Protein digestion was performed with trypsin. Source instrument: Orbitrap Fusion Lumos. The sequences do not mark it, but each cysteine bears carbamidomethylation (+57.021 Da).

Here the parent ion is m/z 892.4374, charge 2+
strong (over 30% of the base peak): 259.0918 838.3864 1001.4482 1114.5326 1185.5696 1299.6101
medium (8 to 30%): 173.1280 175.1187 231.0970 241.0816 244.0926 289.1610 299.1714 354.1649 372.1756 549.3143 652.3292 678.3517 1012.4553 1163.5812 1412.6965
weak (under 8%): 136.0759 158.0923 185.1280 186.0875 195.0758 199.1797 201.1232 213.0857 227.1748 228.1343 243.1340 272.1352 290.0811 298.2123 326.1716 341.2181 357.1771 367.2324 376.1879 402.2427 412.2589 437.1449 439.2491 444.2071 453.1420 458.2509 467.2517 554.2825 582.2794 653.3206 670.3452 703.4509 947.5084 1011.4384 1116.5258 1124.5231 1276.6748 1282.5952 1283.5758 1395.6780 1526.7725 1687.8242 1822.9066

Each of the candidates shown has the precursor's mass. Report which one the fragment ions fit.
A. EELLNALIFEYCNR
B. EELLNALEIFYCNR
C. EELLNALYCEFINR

It's C: EELLNALYCEFINR.

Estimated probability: 99%
What each peak is: immonium Y (136.0759) | y1-NH3+ (158.0923) | y1+ (175.1187) | internal AL (185.1280) | internal NA (186.0875) | internal LL-CO (199.1797) | internal LL (227.1748) | internal LN (228.1343) | a2+ (231.0970) | b2-H2O+ (241.0816) | internal EL (243.1340) | b2+ (259.0918) | y2-NH3+ (272.1352) | y2+ (289.1610) | internal CE (290.0811) | internal LNA (299.1714) | internal LLN (341.2181) | b3-H2O+ (354.1649) | b3+ (372.1756) | y3+ (402.2427) | internal CEF (437.1449) | internal YCE (453.1420) | b4-H2O+ (467.2517) | y4+ (549.3143) | b5-NH3+ (582.2794) | b6-H2O+ (652.3292) | b6+ (670.3452) | y5+ (678.3517) | y6+ (838.3864) | y7+ (1001.4482) | y8+ (1114.5326) | y9+ (1185.5696) | y10-NH3+ (1282.5952) | y10+ (1299.6101) | y11-NH3+ (1395.6780) | y11+ (1412.6965)